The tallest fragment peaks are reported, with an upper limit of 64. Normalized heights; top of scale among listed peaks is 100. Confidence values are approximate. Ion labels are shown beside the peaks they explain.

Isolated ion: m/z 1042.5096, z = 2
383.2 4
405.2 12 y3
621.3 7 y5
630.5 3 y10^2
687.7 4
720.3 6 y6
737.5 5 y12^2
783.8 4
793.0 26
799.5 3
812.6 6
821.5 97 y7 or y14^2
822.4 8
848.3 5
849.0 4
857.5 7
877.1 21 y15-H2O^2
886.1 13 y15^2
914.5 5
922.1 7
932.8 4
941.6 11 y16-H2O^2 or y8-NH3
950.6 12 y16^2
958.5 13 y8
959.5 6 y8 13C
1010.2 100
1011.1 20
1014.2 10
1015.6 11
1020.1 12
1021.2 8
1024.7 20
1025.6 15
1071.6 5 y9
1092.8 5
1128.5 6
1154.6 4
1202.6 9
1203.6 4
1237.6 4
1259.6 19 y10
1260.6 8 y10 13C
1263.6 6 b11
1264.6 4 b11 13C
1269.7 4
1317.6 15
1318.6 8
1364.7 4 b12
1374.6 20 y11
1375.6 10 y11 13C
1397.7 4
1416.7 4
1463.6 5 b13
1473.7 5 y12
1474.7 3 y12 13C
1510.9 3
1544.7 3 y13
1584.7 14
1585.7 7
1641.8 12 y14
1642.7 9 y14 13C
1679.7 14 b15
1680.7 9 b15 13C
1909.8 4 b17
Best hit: ALEEPAVDM(cam)LHTVTDMVR
How sure: leaning
Alternative assignments: ALEEPAVDMLH(cam)TVTDMVR (doubtful)
Precursor neutral mass: 2083.005 Da

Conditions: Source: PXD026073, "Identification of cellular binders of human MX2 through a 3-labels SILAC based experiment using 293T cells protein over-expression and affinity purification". Source organism: Homo sapiens. The study searches for cellular proteins that bind the interferon-induced antiviral protein MX2 in human 293T cells. Tagged MX2, MX1, the MX2 R11-13A mutant, GFP or GFP fused to the MX2 amino-terminal domain, or empty vector were over-expressed in cells labelled by 3-plex SILAC, affinity purified, pooled and compared by binding protein ratios. Sample details: strain: 293T; material: cell lysate; extract: streptavidin affinity purification. Protein digestion was performed with trypsin. What were the spectra measured on? LTQ Orbitrap Velos. Low-resolution MS/MS; allow 0.5 m/z on fragment masses.